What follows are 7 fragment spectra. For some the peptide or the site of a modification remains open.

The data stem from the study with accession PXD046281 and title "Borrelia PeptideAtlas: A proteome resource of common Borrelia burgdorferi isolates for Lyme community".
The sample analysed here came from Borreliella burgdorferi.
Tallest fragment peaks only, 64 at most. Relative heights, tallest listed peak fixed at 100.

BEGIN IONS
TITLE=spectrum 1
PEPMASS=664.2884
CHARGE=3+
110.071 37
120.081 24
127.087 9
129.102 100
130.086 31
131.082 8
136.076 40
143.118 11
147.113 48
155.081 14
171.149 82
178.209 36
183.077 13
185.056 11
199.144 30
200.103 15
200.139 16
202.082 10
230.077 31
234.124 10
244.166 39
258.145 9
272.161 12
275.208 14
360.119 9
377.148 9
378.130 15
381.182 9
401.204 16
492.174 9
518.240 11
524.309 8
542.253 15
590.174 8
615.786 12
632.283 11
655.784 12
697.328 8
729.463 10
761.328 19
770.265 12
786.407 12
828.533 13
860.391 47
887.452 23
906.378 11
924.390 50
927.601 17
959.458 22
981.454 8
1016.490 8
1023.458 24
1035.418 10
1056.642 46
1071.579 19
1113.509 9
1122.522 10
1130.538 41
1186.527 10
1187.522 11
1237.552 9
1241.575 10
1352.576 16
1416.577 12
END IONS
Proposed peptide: VVDNFDDYVYENHSM(ox)K, 0.99
Order not shown by the fragments: D3-F5, S14-M15
Peak identities: 147.113 -> y1 | 381.182 -> y3 | 518.240 -> y4 | 632.283 -> y5 | 761.328 -> y6 | 924.390 -> y7 | 1023.458 -> y8 | 1186.527 -> y9 | 1416.577 -> y11 | 199.144 -> b2 | 129.102 -> y1-18 | 130.086 -> y1-17 | 697.328 -> y6-64 | 860.391 -> y7-64 | 906.378 -> y7-18 | 959.458 -> y8-64 | 1122.522 -> y9-64 | 1237.552 -> y10-64 | 1352.576 -> y11-64 | 171.149 -> a2 | 377.148 -> internal DNF | 378.130 -> internal FDD | 492.174 -> internal DNFD | 110.071 -> H immonium | 120.081 -> F immonium | 136.076 -> Y immonium | 1187.522 -> y9 isotope

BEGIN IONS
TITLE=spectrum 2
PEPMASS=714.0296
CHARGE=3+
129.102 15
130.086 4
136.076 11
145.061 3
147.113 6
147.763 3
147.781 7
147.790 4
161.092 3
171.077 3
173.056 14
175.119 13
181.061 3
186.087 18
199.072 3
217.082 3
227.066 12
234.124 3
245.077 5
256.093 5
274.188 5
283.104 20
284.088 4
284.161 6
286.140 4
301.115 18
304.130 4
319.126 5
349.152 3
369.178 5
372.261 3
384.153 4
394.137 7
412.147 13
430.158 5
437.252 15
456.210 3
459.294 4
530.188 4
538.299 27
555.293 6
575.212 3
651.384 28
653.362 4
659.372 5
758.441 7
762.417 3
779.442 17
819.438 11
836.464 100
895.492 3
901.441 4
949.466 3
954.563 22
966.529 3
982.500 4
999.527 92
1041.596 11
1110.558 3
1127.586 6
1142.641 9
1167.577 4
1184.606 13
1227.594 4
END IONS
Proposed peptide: none found

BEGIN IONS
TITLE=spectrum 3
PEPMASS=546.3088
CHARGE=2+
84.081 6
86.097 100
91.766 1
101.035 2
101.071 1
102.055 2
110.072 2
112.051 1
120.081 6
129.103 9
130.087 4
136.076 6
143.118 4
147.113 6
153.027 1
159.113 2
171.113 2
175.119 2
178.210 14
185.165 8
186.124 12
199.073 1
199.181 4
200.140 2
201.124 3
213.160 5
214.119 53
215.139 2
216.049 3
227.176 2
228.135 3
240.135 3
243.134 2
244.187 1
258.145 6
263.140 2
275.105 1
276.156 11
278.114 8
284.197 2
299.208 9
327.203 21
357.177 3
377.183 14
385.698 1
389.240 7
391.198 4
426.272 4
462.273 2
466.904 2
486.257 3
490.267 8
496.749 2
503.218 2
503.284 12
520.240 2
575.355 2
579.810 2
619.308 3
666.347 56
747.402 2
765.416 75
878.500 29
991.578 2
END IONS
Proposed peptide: (ac)-GLIVYNLEK via the M+1 peak, 0.90
Order not shown by the fragments: none
Peak identities: 147.113 -> y1 | 276.156 -> y2 | 389.240 -> y3 | 503.284 -> y4 | 666.347 -> y5 | 765.416 -> y6 | 878.500 -> y7 | 991.578 -> y8 | 129.103 -> y1-18 | 130.087 -> y1-17 | 258.145 -> y2-18 | 486.257 -> y4-17 | 747.402 -> y6-18 | 185.165 -> internal IV-28 | 199.181 -> internal LI-28 | 200.140 -> internal NL-28 | 213.160 -> internal IV | 215.139 -> internal LE-28 | 227.176 -> internal LI | 228.135 -> internal NL | 243.134 -> internal LE | 263.140 -> internal VY | 278.114 -> internal YN | 357.177 -> internal NLE | 377.183 -> internal VYN | 391.198 -> internal YNL | 490.267 -> internal IVYN | 520.240 -> internal YNLE | 84.081 -> K-17 immonium | 86.097 -> L/I immonium | 102.055 -> E immonium | 136.076 -> Y immonium

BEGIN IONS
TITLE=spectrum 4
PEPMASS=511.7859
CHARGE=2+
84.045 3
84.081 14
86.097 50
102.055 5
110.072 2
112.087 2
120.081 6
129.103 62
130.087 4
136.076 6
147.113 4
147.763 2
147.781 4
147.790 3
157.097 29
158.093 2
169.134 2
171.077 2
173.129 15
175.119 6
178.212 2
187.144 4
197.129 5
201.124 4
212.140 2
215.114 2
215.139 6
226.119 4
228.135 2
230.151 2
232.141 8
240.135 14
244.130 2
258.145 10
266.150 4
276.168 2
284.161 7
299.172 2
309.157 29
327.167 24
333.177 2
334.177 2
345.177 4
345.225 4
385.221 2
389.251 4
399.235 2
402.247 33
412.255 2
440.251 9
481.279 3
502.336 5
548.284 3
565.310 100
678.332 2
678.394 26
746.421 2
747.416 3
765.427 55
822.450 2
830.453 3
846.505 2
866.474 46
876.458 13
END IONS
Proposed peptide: (ac)-LTSIYGIGR via the M+1 peak, 0.90
Order not shown by the fragments: none
Peak identities: 175.119 -> y1 | 232.141 -> y2 | 345.225 -> y3 | 402.247 -> y4 | 565.310 -> y5 | 678.394 -> y6 | 765.427 -> y7 | 866.474 -> y8 | 158.093 -> y1-17 | 215.114 -> y2-17 | 385.221 -> y4-17 | 548.284 -> y5-17 | 747.416 -> y7-18 | 173.129 -> internal SI-28 | 201.124 -> internal SI | 228.135 -> internal GIG | 334.177 -> internal IYG | 86.097 -> L/I immonium | 112.087 -> R-17 immonium | 136.076 -> Y immonium

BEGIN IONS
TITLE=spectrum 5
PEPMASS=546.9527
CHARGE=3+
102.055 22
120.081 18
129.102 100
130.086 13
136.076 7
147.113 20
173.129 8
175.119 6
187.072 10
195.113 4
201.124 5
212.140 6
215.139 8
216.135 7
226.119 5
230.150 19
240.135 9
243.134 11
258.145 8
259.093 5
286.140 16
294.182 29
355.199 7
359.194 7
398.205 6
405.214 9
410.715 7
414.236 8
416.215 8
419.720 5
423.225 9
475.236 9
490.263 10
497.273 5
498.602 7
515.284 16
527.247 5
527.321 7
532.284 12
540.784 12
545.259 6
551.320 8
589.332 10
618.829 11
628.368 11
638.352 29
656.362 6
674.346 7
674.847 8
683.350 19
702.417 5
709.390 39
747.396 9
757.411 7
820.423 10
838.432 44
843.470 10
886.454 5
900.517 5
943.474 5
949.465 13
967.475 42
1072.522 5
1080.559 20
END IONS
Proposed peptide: (ac)-TKEGVLEEASKEFK via the M+2 peak, 0.99
Order not shown by the fragments: G4-V5
Peak identities: 147.113 -> y1 | 294.182 -> y2 | 423.225 -> y3 | 551.320 -> y4 | 638.352 -> y5 | 709.390 -> y6 | 355.199 -> y6^2 | 838.432 -> y7 | 419.720 -> y7^2 | 967.475 -> y8 | 1080.559 -> y9 | 540.784 -> y9^2 | 618.829 -> y11^2 | 683.350 -> y12^2 | 747.396 -> y13^2 | 498.602 -> y13^3 | 129.102 -> y1-18 | 130.086 -> y1-17 | 405.214 -> y3-18 | 820.423 -> y7-18 | 410.715 -> y7-18^2 | 949.465 -> y8-18 | 475.236 -> y8-18^2 | 674.346 -> y12-18^2 | 187.072 -> internal EG | 215.139 -> internal LE-28 | 216.135 -> internal SK | 230.150 -> internal KE-28 | 240.135 -> internal KE-18 | 243.134 -> internal LE | 258.145 -> internal KE | 259.093 -> internal EE | 286.140 -> internal EGV | 414.236 -> internal KEGV | 416.215 -> internal EASK | 102.055 -> E immonium | 120.081 -> F immonium | 674.847 -> y12-18^2 isotope

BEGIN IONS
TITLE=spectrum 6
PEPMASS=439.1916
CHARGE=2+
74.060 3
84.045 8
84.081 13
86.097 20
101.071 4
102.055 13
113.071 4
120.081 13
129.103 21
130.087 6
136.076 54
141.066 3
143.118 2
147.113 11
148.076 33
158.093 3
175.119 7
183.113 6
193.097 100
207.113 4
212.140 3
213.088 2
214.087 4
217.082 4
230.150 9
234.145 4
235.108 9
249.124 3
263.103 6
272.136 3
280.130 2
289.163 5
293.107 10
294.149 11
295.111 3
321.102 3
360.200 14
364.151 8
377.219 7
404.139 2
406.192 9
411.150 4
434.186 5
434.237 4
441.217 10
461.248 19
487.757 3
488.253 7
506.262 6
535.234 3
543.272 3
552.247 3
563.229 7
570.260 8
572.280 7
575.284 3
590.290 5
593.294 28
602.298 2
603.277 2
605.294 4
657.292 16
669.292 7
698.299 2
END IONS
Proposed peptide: none found

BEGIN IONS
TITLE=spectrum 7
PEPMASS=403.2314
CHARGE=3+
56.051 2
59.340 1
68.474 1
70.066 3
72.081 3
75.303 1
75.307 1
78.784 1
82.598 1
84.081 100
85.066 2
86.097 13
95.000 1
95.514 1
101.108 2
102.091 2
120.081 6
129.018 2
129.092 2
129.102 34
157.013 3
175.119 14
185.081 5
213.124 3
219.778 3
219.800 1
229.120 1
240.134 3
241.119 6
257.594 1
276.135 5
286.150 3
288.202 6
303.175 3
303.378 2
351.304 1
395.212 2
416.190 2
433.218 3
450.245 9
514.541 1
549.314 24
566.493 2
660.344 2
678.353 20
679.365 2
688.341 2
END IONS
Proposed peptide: none found